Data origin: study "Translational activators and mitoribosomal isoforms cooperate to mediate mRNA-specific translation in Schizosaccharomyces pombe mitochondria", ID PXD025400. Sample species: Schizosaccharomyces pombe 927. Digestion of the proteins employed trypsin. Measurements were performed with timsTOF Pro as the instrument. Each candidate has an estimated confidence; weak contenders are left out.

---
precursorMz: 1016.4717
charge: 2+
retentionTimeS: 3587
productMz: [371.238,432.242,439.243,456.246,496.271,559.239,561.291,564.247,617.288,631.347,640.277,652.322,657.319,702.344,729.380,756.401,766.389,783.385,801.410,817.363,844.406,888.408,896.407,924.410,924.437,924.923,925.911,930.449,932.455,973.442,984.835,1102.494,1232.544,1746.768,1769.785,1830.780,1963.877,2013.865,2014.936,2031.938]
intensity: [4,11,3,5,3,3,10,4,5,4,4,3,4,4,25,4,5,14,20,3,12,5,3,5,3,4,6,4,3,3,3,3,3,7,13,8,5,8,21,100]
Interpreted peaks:
  432.242 y4+
  561.291 y5+ +E
  729.380 y7+ +PA
  844.406 y8+ +D
  973.442 y9+ +E
  1102.494 y10+ +E
  1746.768 y16+
  924.410 y17++ +T
  702.344 b7+
  801.410 b8+ +V
  930.449 b9+ +E
  1830.780 y17-NH3+
  456.246 b5-H2O+
  2031.938 p+
Match: ALTSTNNVEEEDPAEDIGK 0.99
Modifications: none
Molecular formula: C83H134N22O37
Mass error: +0.4 ppm
Share of listed intensity explained: 61%
Bonds covered: 10 of 18
Protein: SWI/SNF and RSC complexes subunit arp9 (arp9, Q9UTQ7)
Taxon: Schizosaccharomyces pombe
Precursor neutral mass: 2030.929 Da
Order taken from the database: A1-L2, S4-N7, P13-A14, D16-K19